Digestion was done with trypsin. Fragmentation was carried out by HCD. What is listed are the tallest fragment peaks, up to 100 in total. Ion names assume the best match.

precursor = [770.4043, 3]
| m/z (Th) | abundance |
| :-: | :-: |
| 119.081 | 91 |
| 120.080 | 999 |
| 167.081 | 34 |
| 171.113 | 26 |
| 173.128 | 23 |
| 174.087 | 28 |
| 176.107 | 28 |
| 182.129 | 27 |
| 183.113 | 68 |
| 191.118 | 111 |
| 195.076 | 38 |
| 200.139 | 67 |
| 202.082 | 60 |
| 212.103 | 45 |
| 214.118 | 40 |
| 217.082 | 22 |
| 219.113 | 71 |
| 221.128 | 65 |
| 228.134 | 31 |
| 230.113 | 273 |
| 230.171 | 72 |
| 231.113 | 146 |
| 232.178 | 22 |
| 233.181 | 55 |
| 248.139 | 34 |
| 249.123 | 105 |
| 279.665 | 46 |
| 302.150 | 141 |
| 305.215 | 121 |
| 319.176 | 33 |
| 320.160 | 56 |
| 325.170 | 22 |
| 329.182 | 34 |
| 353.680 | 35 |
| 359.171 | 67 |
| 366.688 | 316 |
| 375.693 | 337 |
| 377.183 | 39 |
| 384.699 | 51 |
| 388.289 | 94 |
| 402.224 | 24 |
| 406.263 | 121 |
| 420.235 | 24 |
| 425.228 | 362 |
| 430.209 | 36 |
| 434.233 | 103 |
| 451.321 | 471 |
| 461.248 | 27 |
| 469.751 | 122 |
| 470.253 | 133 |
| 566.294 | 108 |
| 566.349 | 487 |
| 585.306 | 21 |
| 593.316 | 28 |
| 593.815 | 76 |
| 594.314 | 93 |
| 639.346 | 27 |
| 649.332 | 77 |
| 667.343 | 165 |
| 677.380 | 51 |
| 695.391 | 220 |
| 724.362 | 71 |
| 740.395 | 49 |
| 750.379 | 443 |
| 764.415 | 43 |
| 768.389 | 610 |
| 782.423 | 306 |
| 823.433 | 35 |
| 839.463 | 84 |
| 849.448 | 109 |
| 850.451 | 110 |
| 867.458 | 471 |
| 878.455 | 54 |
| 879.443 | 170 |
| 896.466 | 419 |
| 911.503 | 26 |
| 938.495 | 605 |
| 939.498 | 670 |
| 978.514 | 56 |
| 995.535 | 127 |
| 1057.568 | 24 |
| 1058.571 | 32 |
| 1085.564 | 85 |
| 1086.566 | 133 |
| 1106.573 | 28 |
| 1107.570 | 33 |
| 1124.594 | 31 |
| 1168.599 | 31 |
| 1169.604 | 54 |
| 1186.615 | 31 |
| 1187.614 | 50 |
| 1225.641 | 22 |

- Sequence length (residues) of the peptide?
  A total of 15 residues.

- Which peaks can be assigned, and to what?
  120.08  F immonium
939.50  b_6 13C
768.39  b_4
938.50  b_6
566.35  y_2
867.46  b_5
451.32  y_1
750.38  b_4-H2O
896.47  y_5
782.42  y_4
230.11  int TQ
695.39  y_3
879.44  y_5-NH3
667.34  b_3
231.11  int FT-H2O
302.15  int AFT-H2O
995.54  y_6
406.26  b_1
305.22  tag ion
191.12  int AF-CO
850.45  b_5-H2O 13C
849.45  b_5-H2O
566.29  b_2
249.12  int FT
1085.56  b_7
839.46  a_5
649.33  b_3-H2O
219.11  int AF
359.17  int FTQ-H2O
200.14  int QV-CO
221.13  int FT-CO
202.08  int NS
978.51  y_6-NH3
320.16  int AFT
878.46  y_5-H2O
677.38  y_3-H2O
740.40  a_4
212.10  int TQ-H2O
764.42  y_4-H2O
214.12  int VN
377.18  int FTQ
329.18  int TQV
1107.57  y_7-NH3 13C
1168.60  b_8-H2O
1186.62  b_8
228.13  int QV
174.09  int NS-CO
1106.57  y_7-NH3
639.35  a_3
171.11  int VA
1057.57  a_7
217.08  int SE

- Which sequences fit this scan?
  (+304.21)-TC(+57.02)TTVAFTQVNSEDK(+304.21)
P(correct): 99%
Alternative assignments: none close

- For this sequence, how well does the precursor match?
  Computed m/z 770.4028, giving +1.9 ppm error.

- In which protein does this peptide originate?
  Large ribosomal subunit protein eL8 (RPL7A, P62424), residues 198 to 212.

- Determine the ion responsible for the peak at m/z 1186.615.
  m/z 1186.615 is assigned as b_8, that is, the first 8 residues (TCTTVAFT), charge 1+.

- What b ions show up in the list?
  b1, b2, b3, b4, b5, b6, b7 and b8.